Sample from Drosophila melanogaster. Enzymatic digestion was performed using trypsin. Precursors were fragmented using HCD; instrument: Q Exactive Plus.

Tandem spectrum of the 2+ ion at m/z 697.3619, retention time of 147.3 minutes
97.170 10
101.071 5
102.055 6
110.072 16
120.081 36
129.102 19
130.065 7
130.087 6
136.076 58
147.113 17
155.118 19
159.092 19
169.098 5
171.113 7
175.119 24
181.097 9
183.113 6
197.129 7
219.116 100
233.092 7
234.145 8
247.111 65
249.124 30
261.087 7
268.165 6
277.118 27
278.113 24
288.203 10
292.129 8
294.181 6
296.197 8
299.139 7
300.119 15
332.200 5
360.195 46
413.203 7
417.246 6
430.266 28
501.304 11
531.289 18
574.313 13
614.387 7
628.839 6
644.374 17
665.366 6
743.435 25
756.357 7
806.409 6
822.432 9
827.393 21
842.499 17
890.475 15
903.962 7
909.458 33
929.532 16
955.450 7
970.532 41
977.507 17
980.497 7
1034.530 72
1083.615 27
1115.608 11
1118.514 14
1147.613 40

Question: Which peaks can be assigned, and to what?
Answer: 175.119 is y1, 288.203 is y2, 417.246 is y3, 531.289 is y4, 644.374 is y5, 743.435 is y6, 890.475 is y7, 977.507 is y8, 1034.530 is y9, 1147.613 is y10, 574.313 is y10^2, 247.111 is b2, 360.195 is b3, 970.532 is y9-CH4SO, 1083.615 is y10-CH4SO, 183.113 is b2-CH4SO, 296.197 is b3-CH4SO, 219.116 is a2, 332.200 is a3, 665.366 is parent-CH4SO^2, 171.113 is internal IG, 102.055 is imm. E

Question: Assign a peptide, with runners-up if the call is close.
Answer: M[Oxidation]VIGSM[Oxidation]VLNELR [firm, 99%]
Looks chimeric with: FEYQADEFAFK, charge 2, m/z 697.82; its peaks: 147.113 is y1, 277.118 is b2, 294.181 is y2, 756.357 is y6, 827.393 is y7, 955.450 is y8, 1118.514 is y9